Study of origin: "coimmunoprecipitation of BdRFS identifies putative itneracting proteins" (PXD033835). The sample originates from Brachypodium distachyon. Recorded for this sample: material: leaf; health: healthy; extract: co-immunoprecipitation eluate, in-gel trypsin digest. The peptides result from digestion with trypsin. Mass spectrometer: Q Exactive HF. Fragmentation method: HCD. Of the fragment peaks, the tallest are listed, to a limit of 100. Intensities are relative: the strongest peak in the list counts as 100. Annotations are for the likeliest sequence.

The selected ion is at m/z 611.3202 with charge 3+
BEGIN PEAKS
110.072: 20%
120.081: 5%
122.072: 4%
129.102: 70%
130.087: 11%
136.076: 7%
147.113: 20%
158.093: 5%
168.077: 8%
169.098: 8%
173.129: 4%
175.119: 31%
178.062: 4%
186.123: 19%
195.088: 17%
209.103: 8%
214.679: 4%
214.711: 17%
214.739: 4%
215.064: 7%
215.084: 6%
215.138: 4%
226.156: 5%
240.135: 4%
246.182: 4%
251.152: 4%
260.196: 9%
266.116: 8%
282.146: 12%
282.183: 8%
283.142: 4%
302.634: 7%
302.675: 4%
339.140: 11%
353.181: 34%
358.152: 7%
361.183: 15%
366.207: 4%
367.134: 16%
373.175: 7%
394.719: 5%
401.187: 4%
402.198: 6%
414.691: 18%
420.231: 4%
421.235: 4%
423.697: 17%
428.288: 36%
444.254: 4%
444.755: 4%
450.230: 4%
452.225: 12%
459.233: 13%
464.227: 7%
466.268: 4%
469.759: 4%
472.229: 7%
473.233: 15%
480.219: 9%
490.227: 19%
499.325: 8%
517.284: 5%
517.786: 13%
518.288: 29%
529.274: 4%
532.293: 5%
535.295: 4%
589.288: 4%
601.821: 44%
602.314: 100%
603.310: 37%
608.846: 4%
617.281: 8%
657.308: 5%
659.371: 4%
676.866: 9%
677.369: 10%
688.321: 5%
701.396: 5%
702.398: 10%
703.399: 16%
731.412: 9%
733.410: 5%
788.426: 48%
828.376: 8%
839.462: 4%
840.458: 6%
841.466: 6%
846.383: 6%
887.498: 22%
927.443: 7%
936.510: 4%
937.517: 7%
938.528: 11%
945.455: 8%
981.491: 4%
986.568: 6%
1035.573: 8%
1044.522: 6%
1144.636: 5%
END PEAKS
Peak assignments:
175.12	y1 +R
361.18	y3 +GE
490.23	y4 +E
603.31	y5 +L
731.41	y6 +K
366.21	y6^2
788.43	y7 +G
394.72	y7^2
887.50	y8 +V
444.25	y8^2
986.57	y9 +V
1144.64	y11 +GT
676.87	y13^2 +HA
733.41	y14^2 +I
367.13	b4
480.22	b5 +I
617.28	b6 +H
688.32	b7 +A
373.18	b8^2 +G
846.38	b9 +T
423.70	b9^2
945.46	b10 +V
473.23	b10^2
1044.52	b11 +V
158.09	y1-17
828.38	b9-18
414.69	b9-18^2
927.44	b10-18
464.23	b10-18^2
339.14	a4
452.23	a5
589.29	a6
110.07	immonium H
444.76	y8^2 iso1
677.37	y13^2 iso1
Peptide: GGDHIHAGTVVGKLEGER
Certainty: 0.99
PTMs: none; Chemical formula: C77H126N26O26; Explained intensity: 37%; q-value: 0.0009; Neutral mass: 1830.939 Da; Peptide ends: one end was not made by the enzyme; Order not fixed by the main ion series: G1-H4, G16-E17